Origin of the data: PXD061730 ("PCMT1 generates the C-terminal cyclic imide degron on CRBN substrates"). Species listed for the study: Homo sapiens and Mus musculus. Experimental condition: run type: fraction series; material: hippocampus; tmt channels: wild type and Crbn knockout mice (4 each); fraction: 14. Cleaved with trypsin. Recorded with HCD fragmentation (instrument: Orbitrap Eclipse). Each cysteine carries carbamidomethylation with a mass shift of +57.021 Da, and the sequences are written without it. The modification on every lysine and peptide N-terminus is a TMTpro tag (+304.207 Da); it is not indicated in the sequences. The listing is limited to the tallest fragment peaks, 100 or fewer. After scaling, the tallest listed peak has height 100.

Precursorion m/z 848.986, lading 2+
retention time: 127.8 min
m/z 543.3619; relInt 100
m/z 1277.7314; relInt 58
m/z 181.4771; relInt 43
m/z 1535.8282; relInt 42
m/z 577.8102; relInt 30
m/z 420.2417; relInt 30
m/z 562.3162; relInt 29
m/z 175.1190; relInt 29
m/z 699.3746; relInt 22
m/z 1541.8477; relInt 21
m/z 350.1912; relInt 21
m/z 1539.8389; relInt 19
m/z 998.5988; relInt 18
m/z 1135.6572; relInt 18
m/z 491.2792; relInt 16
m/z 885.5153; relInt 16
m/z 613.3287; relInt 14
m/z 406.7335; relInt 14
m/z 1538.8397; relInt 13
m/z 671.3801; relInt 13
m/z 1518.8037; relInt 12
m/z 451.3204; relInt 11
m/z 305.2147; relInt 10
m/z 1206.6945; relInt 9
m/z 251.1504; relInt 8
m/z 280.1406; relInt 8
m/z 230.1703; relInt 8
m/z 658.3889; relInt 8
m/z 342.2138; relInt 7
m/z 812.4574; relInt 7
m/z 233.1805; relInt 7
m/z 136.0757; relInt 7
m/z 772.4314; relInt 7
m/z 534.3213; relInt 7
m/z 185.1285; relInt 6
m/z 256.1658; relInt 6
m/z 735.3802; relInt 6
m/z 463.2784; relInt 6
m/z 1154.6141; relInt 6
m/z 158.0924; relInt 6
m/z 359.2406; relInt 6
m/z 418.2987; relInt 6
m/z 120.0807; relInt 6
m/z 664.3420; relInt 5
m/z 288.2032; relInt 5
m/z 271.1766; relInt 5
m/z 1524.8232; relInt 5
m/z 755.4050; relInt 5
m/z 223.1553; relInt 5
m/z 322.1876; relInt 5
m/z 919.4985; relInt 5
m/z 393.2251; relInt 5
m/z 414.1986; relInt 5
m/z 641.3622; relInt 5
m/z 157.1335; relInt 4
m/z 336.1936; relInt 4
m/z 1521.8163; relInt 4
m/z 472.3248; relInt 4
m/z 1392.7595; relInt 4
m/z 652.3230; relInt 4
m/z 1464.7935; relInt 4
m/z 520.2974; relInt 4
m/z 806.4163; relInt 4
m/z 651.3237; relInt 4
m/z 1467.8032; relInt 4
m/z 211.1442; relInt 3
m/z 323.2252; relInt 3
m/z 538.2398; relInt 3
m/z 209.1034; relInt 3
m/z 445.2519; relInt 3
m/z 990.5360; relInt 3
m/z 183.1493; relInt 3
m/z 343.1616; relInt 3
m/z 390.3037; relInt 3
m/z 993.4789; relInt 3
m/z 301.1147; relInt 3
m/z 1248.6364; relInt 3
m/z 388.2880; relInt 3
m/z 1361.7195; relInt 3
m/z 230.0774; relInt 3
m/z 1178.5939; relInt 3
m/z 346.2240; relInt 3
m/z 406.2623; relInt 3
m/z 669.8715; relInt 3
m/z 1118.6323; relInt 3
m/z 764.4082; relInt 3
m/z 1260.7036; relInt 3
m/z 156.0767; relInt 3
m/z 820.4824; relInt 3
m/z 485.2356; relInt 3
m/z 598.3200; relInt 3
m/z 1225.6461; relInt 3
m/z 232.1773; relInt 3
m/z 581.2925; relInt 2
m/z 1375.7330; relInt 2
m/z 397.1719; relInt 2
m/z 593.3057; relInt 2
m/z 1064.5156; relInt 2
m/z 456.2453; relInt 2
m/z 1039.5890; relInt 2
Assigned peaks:
| m/z | ion |
|---|---|
| 175.1190 | y1 +R |
| 288.2032 | y2 +I |
| 359.2406 | y3 +A |
| 472.3248 | y4 +L |
| 543.3619 | y5 +A |
| 658.3889 | y6 +D |
| 772.4314 | y7 +N |
| 885.5153 | y8 +L |
| 998.5988 | y9 +L |
| 1135.6572 | y10 +H |
| 1206.6945 | y11 +A |
| 1277.7314 | y12 +A |
| 420.2417 | b1 +D |
| 491.2792 | b2 +A |
| 562.3162 | b3 +A |
| 699.3746 | b4 +H |
| 812.4574 | b5 +L |
| 463.2784 | b6++ +L |
| 1039.5890 | b7 +N |
| 520.2974 | b7++ |
| 1154.6141 | b8 +D |
| 577.8102 | b8++ |
| 1225.6461 | b9 +A |
| 613.3287 | b9++ |
| 669.8715 | b10++ +L |
| 158.0924 | y1-NH3 |
| 271.1766 | y2-NH3 |
| 342.2138 | y3-NH3 |
| 641.3622 | y6-NH3 |
| 755.4050 | y7-NH3 |
| 1118.6323 | y10-NH3 |
| 1260.7036 | y12-NH3 |
| 534.3213 | a3 |
| 671.3801 | a4 |
| 157.1335 | int. AL-CO |
| 185.1285 | int. AL |
| 209.1034 | int. AH |
| 223.1553 | int. HL-CO |
| 230.0774 | int. ND |
| 251.1504 | int. HL |
| 256.1658 | int. ALA |
| 280.1406 | int. AAH |
| 301.1147 | int. NDA |
| 322.1876 | int. AHL |
| 343.1616 | int. LND |
| 393.2251 | int. AAHL |
| 414.1986 | int. LNDA |
| 456.2453 | int. LLND |
| 305.2147 | tag ion |
Best candidate: DAAHLLNDALAIR, probability 0.99
Modified residues: only the fixed ones | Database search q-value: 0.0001 | From protein: Kinesin light chain 2 (Klc2, O88448) | Position in protein: 257-269